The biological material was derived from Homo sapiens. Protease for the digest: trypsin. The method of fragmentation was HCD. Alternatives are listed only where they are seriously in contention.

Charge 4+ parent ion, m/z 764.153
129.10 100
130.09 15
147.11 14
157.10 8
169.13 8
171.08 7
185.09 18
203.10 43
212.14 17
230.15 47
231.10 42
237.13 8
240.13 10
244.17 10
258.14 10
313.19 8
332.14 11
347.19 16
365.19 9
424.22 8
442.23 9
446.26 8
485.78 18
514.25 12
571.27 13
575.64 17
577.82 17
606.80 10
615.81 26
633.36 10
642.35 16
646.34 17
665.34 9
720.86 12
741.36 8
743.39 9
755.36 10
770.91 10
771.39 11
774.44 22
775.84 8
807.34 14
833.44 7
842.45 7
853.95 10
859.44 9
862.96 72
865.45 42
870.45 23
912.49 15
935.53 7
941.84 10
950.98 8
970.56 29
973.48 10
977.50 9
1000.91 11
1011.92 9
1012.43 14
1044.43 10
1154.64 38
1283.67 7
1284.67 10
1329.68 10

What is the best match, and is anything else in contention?
TETKPSVTEKEVPSKEEPSPVKAEVAEK [very high, 99%]

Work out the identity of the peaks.
ion	m/z
y1	147.11
y3	347.19
y4	446.26
y6	646.34
y7	774.44
y9	970.56
y9++	485.78
y11	1154.64
y11++	577.82
y12++	642.35
y14++	770.91
y16++	862.96
y16+++	575.64
y17++	912.49
y24+++	865.45
y26+++	941.84
b2	231.10
b3	332.14
b7	743.39
b9	973.48
b11++	615.81
b12	1329.68
b12++	665.34
y1-H2O	129.10
y1-NH3	130.09
y2-H2O	258.14
y16-H2O++	853.95
b4-H2O	442.23
b11-H2O++	606.80
a2	203.10
int(PS-CO)	157.10
int(PS)	185.09
int(TK-H2O)	212.14
int(TK)	230.15
int(KPS)	313.19
int(PSVTE)	514.25
int(PSKEE)	571.27

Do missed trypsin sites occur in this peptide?
Yes: after K10, K15 and K22 (3 in all).

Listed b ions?
b2, b3, b7, b9, b11 and b12.

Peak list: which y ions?
y1, y3, y4, y6, y7, y9, y11, y12, y14, y16, y17, y24 and y26.

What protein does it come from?
Microtubule-associated protein 1B (MAP1B, P46821), residues 596 to 623.